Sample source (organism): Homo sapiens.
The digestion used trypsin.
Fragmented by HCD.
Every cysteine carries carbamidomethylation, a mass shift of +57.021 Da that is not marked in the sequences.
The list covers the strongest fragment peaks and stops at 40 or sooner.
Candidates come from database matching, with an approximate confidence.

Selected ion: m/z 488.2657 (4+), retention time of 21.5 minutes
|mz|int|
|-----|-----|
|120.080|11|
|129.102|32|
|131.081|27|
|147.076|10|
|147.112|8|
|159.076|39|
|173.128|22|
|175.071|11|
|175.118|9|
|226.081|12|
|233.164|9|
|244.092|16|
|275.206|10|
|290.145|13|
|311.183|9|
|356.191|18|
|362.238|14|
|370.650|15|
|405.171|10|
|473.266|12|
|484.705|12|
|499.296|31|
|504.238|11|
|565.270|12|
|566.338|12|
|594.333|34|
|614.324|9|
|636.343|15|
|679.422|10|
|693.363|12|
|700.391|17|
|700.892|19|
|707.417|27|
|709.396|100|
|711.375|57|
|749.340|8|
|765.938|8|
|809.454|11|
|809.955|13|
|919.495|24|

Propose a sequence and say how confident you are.
TGSSSLPGRPSVIPDHSKK
Confidence: 99%
Other contenders: n/a

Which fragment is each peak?
y1-H2O: 129.102
a2: 131.081
internal SS-CO: 147.076
y1: 147.112
b2: 159.076
internal SS: 175.071
y2: 275.206
internal PGR: 311.183
y6^2+: 356.191
y3: 362.238
y13^3+: 473.266
y4: 499.296
internal PDHSK: 565.270
internal PGRPSV: 594.333
y5: 614.324
y6-H2O: 693.363
y13-H2O^2+: 700.391
y13-H2O^2+ isotope: 700.892
y13^2+: 709.396
y6: 711.375
y14^2+: 765.938
y15^2+: 809.454
y15^2+ isotope: 809.955

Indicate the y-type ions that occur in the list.
y1, y2, y3, y4, y5, y6, y13, y14 and y15.

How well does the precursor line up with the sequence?
The computed m/z is 488.2655; the error is therefore +0.3 ppm.